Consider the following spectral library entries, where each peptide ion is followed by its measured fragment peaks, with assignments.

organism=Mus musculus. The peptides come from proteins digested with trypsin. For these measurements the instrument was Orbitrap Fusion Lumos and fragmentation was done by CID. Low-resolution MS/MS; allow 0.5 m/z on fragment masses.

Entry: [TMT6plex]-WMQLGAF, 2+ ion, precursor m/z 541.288
(165.9) 75 "y1"
(237.1) 34 "y2"
(294.0) 35 "y3"
(326.0) 31
(327.0) 30
(377.0) 35
(378.2) 54
(394.7) 27
(407.2) 64 "y4"
(423.3) 571
(428.1) 41
(442.3) 57
(444.5) 27
(449.5) 45
(450.1) 42
(456.1) 55
(458.2) 84
(458.8) 1000
(468.0) 30
(478.3) 57
(484.7) 75
(492.0) 26
(495.3) 29
(496.7) 48
(505.4) 28
(513.2) 105
(518.4) 34
(523.4) 146
(527.2) 48
(529.6) 59
(532.1) 207 "parent-H2O 2+"
(532.8) 211
(642.8) 28
(675.3) 108 "b3"
(731.5) 26
(756.3) 54
(788.5) 140 "b4"
(845.3) 172 "b5"
(916.4) 333 "b6"
(917.4) 92 "b6 13C"
Confidence in the match: good

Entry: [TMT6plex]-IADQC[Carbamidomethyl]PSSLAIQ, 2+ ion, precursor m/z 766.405
(230.1) 33
(260.0) 53 "y2"
(315.2) 22 "a1"
(331.1) 47 "y3"
(343.2) 53 "b1"
(464.2) 33
(465.3) 32
(506.4) 73
(569.2) 34
(592.2) 109
(601.2) 78 "y6-NH3"
(619.3) 77
(635.2) 43
(636.8) 1000
(637.5) 58
(657.2) 45 "b4"
(679.2) 22
(684.4) 32
(693.4) 822
(715.3) 55 "y7"
(721.0) 22
(729.1) 34
(734.6) 102
(745.2) 242
(748.3) 85
(749.2) 25
(750.2) 27
(757.3) 68 "parent-H2O 2+"
(758.0) 39
(817.4) 121 "b5"
(875.9) 24
(902.3) 27
(945.1) 23
(964.0) 22
(969.8) 45
(1001.5) 36 "b7"
(1088.2) 27
(1201.5) 121 "b9"
(1272.5) 222 "b10"
(1385.4) 142 "b11"
Confidence in the match: firm

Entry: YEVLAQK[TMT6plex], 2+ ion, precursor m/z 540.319
(230.0) 176
(293.0) 334 "b2"
(345.2) 172
(371.4) 251
(376.3) 682 "y1"
(392.1) 381 "b3"
(394.3) 372 "y5 2+"
(444.2) 112
(477.0) 147
(487.3) 177
(490.4) 127
(501.2) 106
(502.7) 418
(504.3) 1000 "y2"
(505.3) 407
(508.8) 414
(518.0) 132
(519.5) 555
(522.5) 389
(524.7) 427
(531.2) 636 "parent-H2O 2+"
(531.9) 316
(534.7) 115
(548.3) 96 "a5"
(558.2) 186
(575.3) 836 "y3"
(576.2) 478
(636.2) 117
(641.3) 102
(688.4) 510 "y4"
(704.2) 403 "b6"
(705.5) 119
(735.4) 138
(753.3) 119
(787.4) 182 "y5"
(850.6) 168
(922.2) 227
(923.2) 177
(924.4) 305
(925.5) 140
Confidence in the match: firm

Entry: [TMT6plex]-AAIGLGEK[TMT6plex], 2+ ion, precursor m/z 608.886
(230.1) 406
(273.0) 114 "a1"
(301.1) 311 "b1"
(344.2) 137 "a2"
(372.1) 587 "b2"
(376.1) 555 "y1"
(457.2) 156 "a3"
(485.2) 577 "b3"
(489.3) 188
(490.3) 152
(514.4) 107
(522.2) 147
(542.3) 356 "b4"
(559.7) 101
(562.3) 528 "y3"
(576.5) 132
(577.6) 134
(581.3) 176
(587.3) 217
(588.1) 334
(591.1) 248
(593.2) 131
(600.1) 857 "parent-H2O 2+"
(636.7) 369
(655.4) 342 "b5"
(675.4) 248 "y4"
(730.3) 119
(732.3) 1000 "y5"
(733.4) 139 "y5 13C"
(841.3) 261 "b7"
(842.3) 113 "b7 13C"
(845.5) 403 "y6"
(859.3) 160
(916.3) 637 "y7"
(987.5) 306
(1058.3) 226
(1059.4) 712
(1060.4) 350
(1061.5) 501
(1062.5) 162
Confidence in the match: firm